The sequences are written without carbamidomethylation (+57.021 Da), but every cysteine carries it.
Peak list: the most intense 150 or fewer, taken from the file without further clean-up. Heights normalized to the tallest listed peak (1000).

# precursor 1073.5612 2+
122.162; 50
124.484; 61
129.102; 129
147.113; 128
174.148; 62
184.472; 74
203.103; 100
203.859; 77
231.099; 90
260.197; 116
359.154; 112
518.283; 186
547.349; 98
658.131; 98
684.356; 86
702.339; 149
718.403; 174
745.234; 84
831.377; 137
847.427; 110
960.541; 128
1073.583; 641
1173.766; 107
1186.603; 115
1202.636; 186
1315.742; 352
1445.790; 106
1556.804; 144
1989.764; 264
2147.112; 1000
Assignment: TEQSKQEIELLESLEELK
Probability: 99%
Formula: C92H156N22O36
Mass error: +1.2 ppm
Share of listed intensity explained: 43%
Bonds covered: 11 of 17
Source protein: Splicing factor YJU2 (LOC113508139, A0A7E5X164)
Protein positions: 141-158
What each peak is: {"147.11": "y(1)", "260.20": "y(2)", "518.28": "y(4)", "718.40": "y(6)", "847.43": "y(7)", "960.54": "y(8)", "1202.64": "y(10)", "1315.74": "y(11)", "231.10": "b(2)", "359.15": "b(3)", "702.34": "b(6)", "831.38": "b(7)", "1186.60": "b(10)", "129.10": "y(1)-18", "203.10": "a(2)"}

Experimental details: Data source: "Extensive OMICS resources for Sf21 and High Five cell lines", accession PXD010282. Organisms in this study: Spodoptera frugiperda and Trichoplusia ni. Sample details: strain: High Five; material: cells; extract: tryptic peptides, high pH reversed-phase prefractionated; method: MaxQuant Andromeda peak list, HCD FTMS. Protease for the digest: trypsin. These are deconvoluted peaks, so an ion of higher charge, the precursor included, can appear at its 1+ m/z.